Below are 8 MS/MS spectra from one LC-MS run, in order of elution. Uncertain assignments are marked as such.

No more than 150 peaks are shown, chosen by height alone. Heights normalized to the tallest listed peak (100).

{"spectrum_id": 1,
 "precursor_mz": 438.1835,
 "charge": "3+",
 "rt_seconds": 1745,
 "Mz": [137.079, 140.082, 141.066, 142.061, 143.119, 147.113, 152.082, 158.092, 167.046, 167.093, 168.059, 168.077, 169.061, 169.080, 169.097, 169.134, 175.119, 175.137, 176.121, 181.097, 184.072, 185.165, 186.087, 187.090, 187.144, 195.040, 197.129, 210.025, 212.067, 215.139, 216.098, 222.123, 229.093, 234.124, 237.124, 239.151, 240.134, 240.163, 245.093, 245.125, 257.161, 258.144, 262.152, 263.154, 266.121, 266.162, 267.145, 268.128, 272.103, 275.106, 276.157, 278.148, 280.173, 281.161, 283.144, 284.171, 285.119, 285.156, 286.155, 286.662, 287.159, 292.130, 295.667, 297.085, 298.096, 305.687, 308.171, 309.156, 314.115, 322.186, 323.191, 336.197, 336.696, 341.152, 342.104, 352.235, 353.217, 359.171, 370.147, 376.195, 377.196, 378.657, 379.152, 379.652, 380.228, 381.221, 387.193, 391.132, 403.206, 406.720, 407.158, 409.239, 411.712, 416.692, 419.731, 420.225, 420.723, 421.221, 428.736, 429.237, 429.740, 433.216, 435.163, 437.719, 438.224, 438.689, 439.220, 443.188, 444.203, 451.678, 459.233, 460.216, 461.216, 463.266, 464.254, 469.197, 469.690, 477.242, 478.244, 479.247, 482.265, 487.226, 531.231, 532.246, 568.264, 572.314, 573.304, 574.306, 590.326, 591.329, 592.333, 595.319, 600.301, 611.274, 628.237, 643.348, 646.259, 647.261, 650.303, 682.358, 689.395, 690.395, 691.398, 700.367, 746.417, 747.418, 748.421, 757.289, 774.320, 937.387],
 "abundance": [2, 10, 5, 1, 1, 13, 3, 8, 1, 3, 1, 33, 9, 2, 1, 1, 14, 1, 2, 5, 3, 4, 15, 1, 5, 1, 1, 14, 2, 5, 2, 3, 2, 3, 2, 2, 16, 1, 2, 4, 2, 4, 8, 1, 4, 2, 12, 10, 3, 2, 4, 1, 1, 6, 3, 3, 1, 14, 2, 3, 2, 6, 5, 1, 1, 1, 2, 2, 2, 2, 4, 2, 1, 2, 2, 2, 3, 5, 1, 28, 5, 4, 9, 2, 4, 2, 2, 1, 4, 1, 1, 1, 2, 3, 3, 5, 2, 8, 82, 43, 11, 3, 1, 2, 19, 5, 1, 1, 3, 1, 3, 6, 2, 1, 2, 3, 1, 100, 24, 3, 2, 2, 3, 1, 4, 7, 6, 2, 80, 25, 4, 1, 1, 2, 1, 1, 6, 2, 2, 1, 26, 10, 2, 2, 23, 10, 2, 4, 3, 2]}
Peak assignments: {"147.113": "y1", "267.145": "y2-NH3", "379.152": "y6-NH3^2+", "646.259": "y5", "757.289": "y6-NH3", "266.121": "y4^2+", "378.657": "y6-H2O^2+", "531.231": "y4", "469.197": "y7^2+", "774.320": "y6", "284.171": "y2", "444.203": "y3", "266.162": "y2-H2O", "379.652": "y6-NH3^2+ iso1", "937.387": "y7", "647.261": "y5 iso1", "229.093": "b2", "212.067": "b2-NH3"}
Possible sequences:
  NNFYQDSC(+57.02)HK: fairly high, 90%
Precursor mass error: -1.2 ppm; Precursor neutral mass: 1311.529 Da; Residues the ladder does not order: none

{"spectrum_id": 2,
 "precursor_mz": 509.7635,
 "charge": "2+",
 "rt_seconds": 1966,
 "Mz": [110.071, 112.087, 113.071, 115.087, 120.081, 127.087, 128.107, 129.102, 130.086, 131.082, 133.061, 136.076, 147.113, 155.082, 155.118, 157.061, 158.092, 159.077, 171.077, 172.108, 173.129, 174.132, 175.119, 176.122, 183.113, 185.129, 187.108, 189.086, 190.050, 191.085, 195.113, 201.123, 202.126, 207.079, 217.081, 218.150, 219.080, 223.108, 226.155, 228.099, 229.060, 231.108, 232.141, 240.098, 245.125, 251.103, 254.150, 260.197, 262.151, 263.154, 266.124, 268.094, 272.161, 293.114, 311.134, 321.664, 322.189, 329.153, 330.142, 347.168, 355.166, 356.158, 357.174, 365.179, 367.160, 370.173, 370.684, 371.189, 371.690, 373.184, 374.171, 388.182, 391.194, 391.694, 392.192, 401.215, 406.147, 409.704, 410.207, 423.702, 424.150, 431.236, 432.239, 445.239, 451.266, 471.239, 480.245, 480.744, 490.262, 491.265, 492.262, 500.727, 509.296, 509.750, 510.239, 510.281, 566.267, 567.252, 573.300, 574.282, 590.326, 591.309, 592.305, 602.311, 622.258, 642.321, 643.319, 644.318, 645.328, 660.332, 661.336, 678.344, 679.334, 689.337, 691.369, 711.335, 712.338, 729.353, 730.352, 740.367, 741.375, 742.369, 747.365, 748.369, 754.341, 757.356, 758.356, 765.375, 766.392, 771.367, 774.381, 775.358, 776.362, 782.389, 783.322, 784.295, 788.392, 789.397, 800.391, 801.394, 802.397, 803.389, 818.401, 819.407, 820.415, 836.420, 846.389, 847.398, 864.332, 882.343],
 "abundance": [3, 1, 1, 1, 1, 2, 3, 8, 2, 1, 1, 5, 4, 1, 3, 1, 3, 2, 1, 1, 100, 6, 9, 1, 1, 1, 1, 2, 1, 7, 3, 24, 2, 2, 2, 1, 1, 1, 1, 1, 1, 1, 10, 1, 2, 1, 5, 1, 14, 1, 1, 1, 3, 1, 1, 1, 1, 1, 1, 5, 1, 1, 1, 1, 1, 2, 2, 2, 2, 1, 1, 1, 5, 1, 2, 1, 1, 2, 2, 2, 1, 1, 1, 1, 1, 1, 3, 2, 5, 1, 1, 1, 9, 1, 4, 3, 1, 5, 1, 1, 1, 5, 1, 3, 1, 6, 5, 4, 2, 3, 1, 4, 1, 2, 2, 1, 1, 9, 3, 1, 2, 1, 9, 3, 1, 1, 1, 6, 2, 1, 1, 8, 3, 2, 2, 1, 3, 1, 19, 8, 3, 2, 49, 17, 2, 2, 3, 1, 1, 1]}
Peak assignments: {"173.129": "a2", "818.401": "y8", "201.123": "b2", "800.391": "y8-H2O", "819.407": "y8 iso1", "262.151": "y2", "729.353": "y7-H2O", "175.119": "y1", "747.365": "y7", "801.394": "y8-H2O iso1", "174.132": "a2 iso1", "642.321": "y6-H2O", "591.309": "y5", "490.262": "y4", "391.194": "y3", "254.150": "b3-H2O", "660.332": "y6", "730.352": "y7-H2O iso1", "748.369": "y7 iso1", "158.092": "y1-NH3", "272.161": "b3", "802.397": "y8-H2O iso2", "820.415": "y8 iso2", "409.704": "y8^2+", "410.207": "y8^2+ iso1", "245.125": "y2-NH3", "189.086": "internal ES-CO", "159.077": "internal AS", "202.126": "b2 iso1", "217.081": "internal ES", "491.265": "y4 iso1", "131.082": "internal AS-CO", "374.171": "y3-NH3", "661.336": "y6 iso1", "112.087": "immonium R-NH3", "321.664": "y6-H2O^2+", "183.113": "b2-H2O", "365.179": "y7-H2O^2+", "263.154": "y2 iso1", "357.174": "internal SS(-18.01)TV", "373.184": "y3-H2O", "176.122": "y1 iso1", "185.129": "internal IA", "157.061": "internal SS(-18.01)", "171.077": "internal S(-18.01)T", "573.300": "y5-H2O", "228.099": "internal ASS(-18.01)", "574.282": "y5-NH3"}
Possible sequences:
  SIASS(-18.01)TVESR: low, 45%
  SIAS(-18.01)STVESR: low, 45%
These differ only in where the modification sits.
Precursor neutral mass: 1017.512 Da

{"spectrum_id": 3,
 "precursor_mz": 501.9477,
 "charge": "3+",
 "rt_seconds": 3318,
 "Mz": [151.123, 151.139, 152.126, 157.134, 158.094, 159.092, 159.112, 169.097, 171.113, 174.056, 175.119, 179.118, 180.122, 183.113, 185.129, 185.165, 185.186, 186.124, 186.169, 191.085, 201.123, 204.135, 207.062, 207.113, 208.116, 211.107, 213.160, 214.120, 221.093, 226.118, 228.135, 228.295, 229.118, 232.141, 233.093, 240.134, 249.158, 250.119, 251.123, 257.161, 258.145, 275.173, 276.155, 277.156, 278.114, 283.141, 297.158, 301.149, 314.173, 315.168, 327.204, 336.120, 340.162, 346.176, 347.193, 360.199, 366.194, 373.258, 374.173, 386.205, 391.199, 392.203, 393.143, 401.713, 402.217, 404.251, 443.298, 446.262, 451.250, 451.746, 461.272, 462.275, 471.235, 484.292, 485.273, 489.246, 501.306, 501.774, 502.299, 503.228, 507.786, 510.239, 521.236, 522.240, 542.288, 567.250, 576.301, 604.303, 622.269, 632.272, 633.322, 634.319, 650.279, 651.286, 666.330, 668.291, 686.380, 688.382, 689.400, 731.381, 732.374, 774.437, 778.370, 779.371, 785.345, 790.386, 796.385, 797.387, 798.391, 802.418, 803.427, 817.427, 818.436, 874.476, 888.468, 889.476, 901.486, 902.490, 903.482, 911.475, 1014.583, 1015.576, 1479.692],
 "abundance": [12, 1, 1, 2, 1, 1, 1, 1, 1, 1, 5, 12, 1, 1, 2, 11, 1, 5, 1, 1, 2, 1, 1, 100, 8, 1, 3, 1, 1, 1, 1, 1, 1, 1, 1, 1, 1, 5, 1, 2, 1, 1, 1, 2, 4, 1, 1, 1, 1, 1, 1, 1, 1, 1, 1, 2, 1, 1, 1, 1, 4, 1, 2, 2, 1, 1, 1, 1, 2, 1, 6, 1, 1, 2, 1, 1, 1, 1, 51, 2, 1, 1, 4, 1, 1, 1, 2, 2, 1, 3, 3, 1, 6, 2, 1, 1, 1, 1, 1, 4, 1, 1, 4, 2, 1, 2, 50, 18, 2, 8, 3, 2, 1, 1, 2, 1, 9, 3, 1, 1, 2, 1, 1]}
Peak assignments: {"185.165": "a2", "901.486": "y9", "802.418": "y8", "175.119": "y1", "731.381": "y7", "213.160": "b2", "902.490": "y9 iso1", "803.427": "y8 iso1", "451.250": "y9^2+", "360.199": "y4", "401.713": "y8^2+", "489.246": "y5", "507.786": "y10^2+", "402.217": "y8^2+ iso1", "158.094": "y1-NH3", "186.169": "a2 iso1", "327.204": "b3", "366.194": "y7^2+", "471.235": "y5-H2O"}
Possible sequences:
  VLNYIVAGK(+57.02)EGGAR: medium, 70%
Precursor neutral mass: 1502.821 Da

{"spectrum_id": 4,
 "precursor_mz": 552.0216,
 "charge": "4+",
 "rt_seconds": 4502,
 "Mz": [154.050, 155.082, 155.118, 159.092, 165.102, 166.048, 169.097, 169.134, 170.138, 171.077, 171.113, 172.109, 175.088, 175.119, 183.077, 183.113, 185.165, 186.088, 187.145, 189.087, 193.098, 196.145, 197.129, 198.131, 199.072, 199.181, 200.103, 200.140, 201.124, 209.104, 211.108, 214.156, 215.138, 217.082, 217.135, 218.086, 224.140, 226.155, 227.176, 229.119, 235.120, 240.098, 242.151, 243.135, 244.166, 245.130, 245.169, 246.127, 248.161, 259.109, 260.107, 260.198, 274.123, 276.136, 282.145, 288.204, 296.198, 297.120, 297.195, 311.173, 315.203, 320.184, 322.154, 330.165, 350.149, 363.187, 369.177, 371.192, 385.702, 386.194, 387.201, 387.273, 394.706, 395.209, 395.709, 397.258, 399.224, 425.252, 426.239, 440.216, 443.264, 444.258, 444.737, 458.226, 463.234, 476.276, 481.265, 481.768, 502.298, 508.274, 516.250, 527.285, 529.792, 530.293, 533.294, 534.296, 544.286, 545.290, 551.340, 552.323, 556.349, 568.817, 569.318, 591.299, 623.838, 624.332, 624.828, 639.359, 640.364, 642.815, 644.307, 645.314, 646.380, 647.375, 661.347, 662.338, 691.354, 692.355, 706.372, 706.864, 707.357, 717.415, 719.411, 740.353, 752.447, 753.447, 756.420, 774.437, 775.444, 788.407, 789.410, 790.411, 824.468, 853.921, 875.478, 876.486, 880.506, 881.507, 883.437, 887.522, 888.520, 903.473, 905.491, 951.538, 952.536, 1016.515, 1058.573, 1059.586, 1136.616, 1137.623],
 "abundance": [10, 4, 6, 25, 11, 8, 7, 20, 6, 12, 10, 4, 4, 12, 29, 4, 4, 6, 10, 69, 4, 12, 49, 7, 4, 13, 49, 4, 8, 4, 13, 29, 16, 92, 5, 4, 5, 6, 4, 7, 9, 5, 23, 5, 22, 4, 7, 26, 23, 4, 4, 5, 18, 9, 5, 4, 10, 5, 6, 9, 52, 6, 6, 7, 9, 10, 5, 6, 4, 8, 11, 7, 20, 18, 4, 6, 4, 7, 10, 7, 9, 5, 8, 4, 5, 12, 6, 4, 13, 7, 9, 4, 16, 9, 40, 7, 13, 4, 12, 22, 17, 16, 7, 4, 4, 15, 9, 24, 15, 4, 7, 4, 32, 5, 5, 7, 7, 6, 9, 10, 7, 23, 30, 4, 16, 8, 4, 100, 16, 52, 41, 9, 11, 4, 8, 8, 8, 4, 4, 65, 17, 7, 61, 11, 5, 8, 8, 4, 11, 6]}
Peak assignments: {"246.127": "a2", "274.123": "b2", "529.792": "y9^2+", "824.468": "y7", "387.201": "b3", "530.293": "y9^2+ iso1", "516.250": "b4", "1058.573": "y9", "644.307": "b5", "481.265": "y8^2+", "397.258": "y3", "260.198": "y2", "645.314": "b5 iso1", "481.768": "y8^2+ iso1", "642.815": "y11-NH3^2+", "1059.586": "y9 iso1"}
Possible sequences:
  C(+57.02)ILEQMQQDPHALQDHLK isolated at M+1: fairly high, 90%
Taxon: Bombyx mori; Precursor neutral mass: 2204.057 Da (M+1 peak); Residues the ladder does not order: C1-I2, M6-D9, A12-D15, L17-K18

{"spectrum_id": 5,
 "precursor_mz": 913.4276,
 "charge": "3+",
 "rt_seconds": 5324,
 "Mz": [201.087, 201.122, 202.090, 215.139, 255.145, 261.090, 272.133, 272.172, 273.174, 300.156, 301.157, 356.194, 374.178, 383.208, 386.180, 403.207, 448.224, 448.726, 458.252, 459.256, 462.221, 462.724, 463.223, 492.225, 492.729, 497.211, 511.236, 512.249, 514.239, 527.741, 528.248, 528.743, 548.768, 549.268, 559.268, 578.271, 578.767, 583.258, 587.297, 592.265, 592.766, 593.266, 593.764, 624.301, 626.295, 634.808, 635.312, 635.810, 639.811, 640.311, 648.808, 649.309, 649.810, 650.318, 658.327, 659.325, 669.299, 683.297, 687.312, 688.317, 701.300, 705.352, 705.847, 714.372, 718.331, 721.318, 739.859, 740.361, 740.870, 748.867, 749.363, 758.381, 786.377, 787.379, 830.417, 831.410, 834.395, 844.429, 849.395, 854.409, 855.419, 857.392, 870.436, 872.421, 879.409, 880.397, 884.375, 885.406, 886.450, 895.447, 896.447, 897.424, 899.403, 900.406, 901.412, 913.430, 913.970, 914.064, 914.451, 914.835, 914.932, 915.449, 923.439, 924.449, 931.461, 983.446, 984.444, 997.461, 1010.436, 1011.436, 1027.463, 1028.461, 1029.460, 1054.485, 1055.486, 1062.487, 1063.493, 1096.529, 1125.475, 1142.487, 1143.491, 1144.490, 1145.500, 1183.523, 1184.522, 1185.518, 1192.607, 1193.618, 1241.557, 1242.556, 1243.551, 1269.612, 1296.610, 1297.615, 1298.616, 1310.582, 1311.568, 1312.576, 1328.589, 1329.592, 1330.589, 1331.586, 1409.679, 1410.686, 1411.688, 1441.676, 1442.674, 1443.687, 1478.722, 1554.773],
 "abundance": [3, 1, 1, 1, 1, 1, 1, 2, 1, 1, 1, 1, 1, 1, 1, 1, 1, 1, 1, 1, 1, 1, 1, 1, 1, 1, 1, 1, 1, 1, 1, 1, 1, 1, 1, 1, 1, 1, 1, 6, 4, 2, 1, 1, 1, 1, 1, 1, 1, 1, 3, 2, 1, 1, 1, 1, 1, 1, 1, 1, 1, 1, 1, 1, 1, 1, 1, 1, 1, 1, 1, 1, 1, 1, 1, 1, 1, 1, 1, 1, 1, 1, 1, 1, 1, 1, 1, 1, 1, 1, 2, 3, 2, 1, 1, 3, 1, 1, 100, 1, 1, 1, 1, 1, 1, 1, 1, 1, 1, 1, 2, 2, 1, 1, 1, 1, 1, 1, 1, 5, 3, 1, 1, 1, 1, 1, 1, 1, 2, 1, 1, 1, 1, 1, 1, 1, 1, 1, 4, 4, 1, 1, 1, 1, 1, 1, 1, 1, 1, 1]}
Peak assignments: {"592.265": "b10^2+", "592.766": "b10^2+ iso1", "201.087": "b2", "913.430": "precursor^3+", "648.808": "b11^2+", "649.309": "b11^2+ iso1", "272.172": "y2", "593.266": "b10^2+ iso2", "899.403": "y8-H2O", "458.252": "y3", "300.156": "b3", "1183.523": "b10", "1296.610": "b11", "649.810": "b11^2+ iso2", "740.361": "b13-H2O^2+ iso1", "1297.615": "b11 iso1", "923.439": "b8", "739.859": "b13-H2O^2+", "786.377": "b7", "1184.522": "b10 iso1", "900.406": "y8-H2O iso1", "1010.436": "y9-H2O", "462.221": "b8^2+", "527.741": "b9^2+", "1011.436": "y9-H2O iso1", "687.312": "b6", "924.449": "b8 iso1", "528.248": "b9^2+ iso1", "255.145": "y2-NH3", "587.297": "y4", "1054.485": "b9", "1409.679": "b12", "1185.518": "b10 iso2", "1410.686": "b12 iso1", "459.256": "y3 iso1", "1298.616": "b11 iso2", "1311.568": "y12-H2O", "462.724": "b8^2+ iso1", "593.764": "b10^2+ iso3", "787.379": "b7 iso1", "895.447": "a8", "273.174": "y2 iso1", "1125.475": "y10-H2O", "650.318": "b11^2+ iso3", "748.867": "b13^2+", "1312.576": "y12-H2O iso1", "202.090": "b2 iso1", "749.363": "b13^2+ iso1", "1478.722": "b13-H2O", "669.299": "b6-H2O", "261.090": "internal ME", "583.258": "b10-H2O^2+", "658.327": "y5", "1411.688": "b12 iso2", "1055.486": "b9 iso1", "463.223": "b8^2+ iso2", "758.381": "a7", "511.236": "internal HMEL", "688.317": "b6 iso1", "705.352": "b12^2+", "301.157": "b3 iso1", "901.412": "y8-H2O iso2", "374.178": "internal MEL"}
Possible sequences:
  AEVYSHVHMELISVDQ(-17.03)DSGAEWPR: medium, 70%
Precursor neutral mass: 2737.261 Da

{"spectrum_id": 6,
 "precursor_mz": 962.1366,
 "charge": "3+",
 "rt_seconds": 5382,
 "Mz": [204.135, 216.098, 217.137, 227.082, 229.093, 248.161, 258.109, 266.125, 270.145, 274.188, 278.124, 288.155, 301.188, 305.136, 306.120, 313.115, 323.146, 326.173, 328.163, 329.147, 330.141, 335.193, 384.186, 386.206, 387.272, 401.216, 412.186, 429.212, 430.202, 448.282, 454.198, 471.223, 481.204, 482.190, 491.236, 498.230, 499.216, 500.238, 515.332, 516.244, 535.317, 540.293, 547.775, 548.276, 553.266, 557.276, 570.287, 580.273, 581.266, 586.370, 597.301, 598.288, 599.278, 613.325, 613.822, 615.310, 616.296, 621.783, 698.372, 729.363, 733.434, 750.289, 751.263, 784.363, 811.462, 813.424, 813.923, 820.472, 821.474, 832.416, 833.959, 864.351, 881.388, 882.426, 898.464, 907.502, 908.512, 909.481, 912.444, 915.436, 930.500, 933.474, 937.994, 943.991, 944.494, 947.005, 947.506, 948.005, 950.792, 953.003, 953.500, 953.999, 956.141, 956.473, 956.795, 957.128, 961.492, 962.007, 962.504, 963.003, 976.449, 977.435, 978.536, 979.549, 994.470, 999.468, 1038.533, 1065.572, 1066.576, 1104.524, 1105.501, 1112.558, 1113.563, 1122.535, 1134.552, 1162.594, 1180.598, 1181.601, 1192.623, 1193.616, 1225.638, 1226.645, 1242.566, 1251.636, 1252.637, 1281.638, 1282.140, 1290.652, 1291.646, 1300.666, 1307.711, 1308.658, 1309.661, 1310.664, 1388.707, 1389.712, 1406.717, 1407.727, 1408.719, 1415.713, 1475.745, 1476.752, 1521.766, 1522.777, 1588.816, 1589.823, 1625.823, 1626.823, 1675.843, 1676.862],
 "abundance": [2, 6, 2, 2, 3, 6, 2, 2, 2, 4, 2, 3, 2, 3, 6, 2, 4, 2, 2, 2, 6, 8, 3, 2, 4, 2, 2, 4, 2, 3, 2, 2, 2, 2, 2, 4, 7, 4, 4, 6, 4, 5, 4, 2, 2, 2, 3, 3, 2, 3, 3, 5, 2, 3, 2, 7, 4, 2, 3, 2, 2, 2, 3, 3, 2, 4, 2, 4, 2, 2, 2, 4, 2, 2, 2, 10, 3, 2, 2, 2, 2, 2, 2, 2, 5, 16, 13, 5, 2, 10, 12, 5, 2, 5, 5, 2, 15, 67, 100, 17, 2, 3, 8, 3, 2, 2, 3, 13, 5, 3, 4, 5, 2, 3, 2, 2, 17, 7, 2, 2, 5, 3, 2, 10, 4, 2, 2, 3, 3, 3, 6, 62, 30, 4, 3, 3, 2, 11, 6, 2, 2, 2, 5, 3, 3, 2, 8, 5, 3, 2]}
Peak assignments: {"1625.823": "y13", "306.120": "b2-NH3", "956.473": "precursor-NH3^3+", "540.293": "y4", "1626.823": "y13 iso1", "323.146": "b2", "864.351": "b7-NH3", "813.424": "y13^2+", "1105.501": "b9-NH3", "1038.533": "y8", "977.435": "b8-NH3", "1300.666": "y10", "751.263": "b6-NH3", "1122.535": "b9", "784.363": "b13-NH3^2+", "1104.524": "b9-H2O", "305.136": "b2-H2O", "956.141": "precursor-H2O^3+", "1415.713": "y11", "994.470": "b8", "1282.140": "y21^2+ iso1", "915.436": "b15-NH3^2+", "386.206": "y3-NH3", "1242.566": "b10-NH3", "1281.638": "y21^2+", "909.481": "y7", "881.388": "b7", "813.923": "y13^2+ iso1", "976.449": "b8-H2O", "621.783": "b10-NH3^2+", "750.289": "b6-H2O"}
Possible sequences:
  QH(+57.02)SQDDIIQHPLDYVEQQIHQQK: very low, 35%
Precursor neutral mass: 2883.388 Da

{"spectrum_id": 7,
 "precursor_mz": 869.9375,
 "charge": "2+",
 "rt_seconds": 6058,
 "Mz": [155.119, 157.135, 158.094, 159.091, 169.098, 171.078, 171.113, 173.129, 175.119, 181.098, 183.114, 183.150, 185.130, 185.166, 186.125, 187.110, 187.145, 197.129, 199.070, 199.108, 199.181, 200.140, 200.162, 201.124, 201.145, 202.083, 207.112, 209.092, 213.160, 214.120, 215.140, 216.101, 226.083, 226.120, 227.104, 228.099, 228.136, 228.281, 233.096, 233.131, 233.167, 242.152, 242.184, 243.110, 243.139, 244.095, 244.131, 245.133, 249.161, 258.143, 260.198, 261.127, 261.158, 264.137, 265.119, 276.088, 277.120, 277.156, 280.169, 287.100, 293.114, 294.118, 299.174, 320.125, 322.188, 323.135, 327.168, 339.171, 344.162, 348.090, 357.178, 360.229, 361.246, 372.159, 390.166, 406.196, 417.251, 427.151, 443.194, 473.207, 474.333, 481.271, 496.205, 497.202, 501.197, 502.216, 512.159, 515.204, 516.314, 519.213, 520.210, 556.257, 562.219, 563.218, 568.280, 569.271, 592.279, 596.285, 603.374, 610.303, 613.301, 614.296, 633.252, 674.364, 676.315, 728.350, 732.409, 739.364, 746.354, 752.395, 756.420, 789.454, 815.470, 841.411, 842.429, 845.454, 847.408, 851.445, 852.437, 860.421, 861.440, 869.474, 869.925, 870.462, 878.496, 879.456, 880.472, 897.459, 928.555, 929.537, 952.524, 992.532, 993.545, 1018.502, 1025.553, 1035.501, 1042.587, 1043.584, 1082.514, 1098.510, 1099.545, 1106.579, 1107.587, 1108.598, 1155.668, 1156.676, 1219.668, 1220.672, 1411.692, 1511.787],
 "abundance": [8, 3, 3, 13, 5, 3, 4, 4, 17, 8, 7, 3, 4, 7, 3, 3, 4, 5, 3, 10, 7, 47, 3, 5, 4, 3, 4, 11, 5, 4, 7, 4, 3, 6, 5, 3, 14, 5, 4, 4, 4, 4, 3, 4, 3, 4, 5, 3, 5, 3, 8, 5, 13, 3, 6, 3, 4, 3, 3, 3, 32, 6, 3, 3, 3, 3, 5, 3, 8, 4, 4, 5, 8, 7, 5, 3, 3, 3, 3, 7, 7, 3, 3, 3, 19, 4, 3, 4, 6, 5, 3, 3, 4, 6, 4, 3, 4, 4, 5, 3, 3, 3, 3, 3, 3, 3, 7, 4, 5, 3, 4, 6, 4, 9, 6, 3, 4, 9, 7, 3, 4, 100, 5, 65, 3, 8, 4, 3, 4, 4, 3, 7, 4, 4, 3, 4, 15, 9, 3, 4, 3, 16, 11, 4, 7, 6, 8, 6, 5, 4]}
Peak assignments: {"501.197": "b4-H2O", "1106.579": "y9", "1042.587": "y9-CH4SO", "1107.587": "y9 iso1", "209.092": "b2-H2O", "199.108": "a2", "841.411": "b7-H2O", "1043.584": "y9-CH4SO iso1", "879.456": "y7", "361.246": "y3", "1219.668": "y10", "260.198": "y2", "732.409": "y6", "474.333": "y4", "1155.668": "y10-CH4SO", "372.159": "b3-H2O", "992.532": "y8", "1220.672": "y10 iso1", "1156.676": "y10-CH4SO iso1", "227.104": "b2", "746.354": "b6", "603.374": "y5", "519.213": "b4", "390.166": "b3", "357.178": "internal EIN", "1511.787": "y12", "1108.598": "y9 iso2", "861.440": "y7-H2O", "860.421": "precursor-H2O^2+", "614.296": "b5-H2O", "406.196": "internal YEI"}
Possible sequences:
  EPYEINLM(+15.99)EELTLK isolated at M+1: high, 99%
Taxon: Bombyx mori; Precursor neutral mass: 1737.860 Da (M+1 peak); Residues the ladder does not order: E1-P2, L13-K14

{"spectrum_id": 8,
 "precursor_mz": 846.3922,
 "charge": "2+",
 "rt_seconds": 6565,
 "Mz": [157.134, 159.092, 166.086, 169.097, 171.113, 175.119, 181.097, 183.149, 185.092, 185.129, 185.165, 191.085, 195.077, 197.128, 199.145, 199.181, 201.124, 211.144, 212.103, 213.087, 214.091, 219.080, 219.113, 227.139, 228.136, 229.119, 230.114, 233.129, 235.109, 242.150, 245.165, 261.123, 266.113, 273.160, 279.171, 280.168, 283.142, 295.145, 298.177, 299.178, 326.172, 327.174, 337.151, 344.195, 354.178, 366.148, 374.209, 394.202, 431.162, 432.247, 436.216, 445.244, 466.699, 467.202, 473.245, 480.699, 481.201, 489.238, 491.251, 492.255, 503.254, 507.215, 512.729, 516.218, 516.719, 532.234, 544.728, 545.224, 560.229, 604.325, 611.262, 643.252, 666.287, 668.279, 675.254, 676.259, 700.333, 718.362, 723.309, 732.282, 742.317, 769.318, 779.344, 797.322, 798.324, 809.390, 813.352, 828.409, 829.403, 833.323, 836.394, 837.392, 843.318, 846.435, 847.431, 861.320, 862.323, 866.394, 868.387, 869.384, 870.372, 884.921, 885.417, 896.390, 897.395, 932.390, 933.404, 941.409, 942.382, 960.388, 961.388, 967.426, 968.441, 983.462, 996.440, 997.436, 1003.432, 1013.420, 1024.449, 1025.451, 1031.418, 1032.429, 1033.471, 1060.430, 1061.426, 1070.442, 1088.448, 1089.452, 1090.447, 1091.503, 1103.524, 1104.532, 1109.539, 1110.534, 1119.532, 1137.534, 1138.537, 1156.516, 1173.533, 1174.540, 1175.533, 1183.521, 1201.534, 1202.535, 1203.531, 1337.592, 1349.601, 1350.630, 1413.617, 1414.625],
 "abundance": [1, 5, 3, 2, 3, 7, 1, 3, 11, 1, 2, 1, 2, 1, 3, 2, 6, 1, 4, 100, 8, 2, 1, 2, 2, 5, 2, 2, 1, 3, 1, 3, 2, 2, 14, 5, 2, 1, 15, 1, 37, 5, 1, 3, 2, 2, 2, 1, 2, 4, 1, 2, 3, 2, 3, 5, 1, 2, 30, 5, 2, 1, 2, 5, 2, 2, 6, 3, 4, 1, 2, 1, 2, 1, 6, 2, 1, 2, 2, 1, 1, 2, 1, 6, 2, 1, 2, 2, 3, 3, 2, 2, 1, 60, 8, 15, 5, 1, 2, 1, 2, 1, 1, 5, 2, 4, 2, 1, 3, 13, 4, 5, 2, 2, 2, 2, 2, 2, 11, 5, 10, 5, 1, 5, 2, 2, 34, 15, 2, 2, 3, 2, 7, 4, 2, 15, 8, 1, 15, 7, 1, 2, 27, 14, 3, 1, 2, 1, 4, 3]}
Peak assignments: {"326.172": "internal LPD", "1088.448": "b11", "491.251": "y4", "1201.534": "b12", "861.320": "b8", "1137.534": "b12-CH4SO", "1173.533": "a12", "1089.452": "b11 iso1", "1202.535": "b12 iso1", "279.171": "y2", "960.388": "b9", "1024.449": "b11-CH4SO", "1031.418": "b10", "1138.537": "b12-CH4SO iso1", "1174.540": "a12 iso1", "544.728": "b11^2+", "675.254": "b6", "797.322": "b8-CH4SO", "327.174": "internal LPD iso1", "862.323": "b8 iso1", "1032.429": "b10 iso1", "1025.451": "b11-CH4SO iso1", "896.390": "b9-CH4SO", "492.255": "y4 iso1", "516.218": "b10^2+", "480.699": "b9^2+", "967.426": "b10-CH4SO", "961.388": "b9 iso1", "932.390": "a9", "1413.617": "b14", "560.229": "b5", "166.086": "y1", "833.323": "a8", "473.245": "y4-H2O", "1203.531": "b12 iso2", "942.382": "b9-H2O", "1414.625": "b14 iso1", "242.150": "internal AGL", "1183.521": "b12-H2O", "1090.447": "b11 iso2", "219.080": "b2", "431.162": "b8^2+", "611.262": "b6-CH4SO", "1003.432": "a10", "897.395": "b9-CH4SO iso1", "1070.442": "b11-H2O", "228.136": "internal VAG", "798.324": "b8-CH4SO iso1", "516.719": "b10^2+ iso1", "676.259": "b6 iso1", "366.148": "b3", "532.234": "a5", "1013.420": "b10-H2O", "394.202": "y3", "732.282": "b7", "843.318": "b8-H2O", "191.085": "a2", "1175.533": "a12 iso2", "481.201": "b9^2+ iso1", "668.279": "b7-CH4SO", "507.215": "b10-H2O^2+"}
Possible sequences:
  M(+15.99)AFGHDGEVAGLPDIF: high, 99%
Precursor mass error: +2.2 ppm; Taxon: Bombyx mori; Precursor neutral mass: 1690.770 Da; Residues the ladder does not order: M1-A2, G4-H5

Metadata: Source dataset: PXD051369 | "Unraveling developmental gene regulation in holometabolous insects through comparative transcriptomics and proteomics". Derived from Bombyx mori. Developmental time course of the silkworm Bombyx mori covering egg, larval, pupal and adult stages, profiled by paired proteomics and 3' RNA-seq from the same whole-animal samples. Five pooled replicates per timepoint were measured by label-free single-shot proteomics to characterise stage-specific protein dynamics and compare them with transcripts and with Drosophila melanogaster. Recorded for this sample: material: whole animal; time: egg, freshly laid (white); stage: egg. Proteins were cut into peptides with trypsin. Instrument: Orbitrap Exploris 480 (fragmentation by HCD).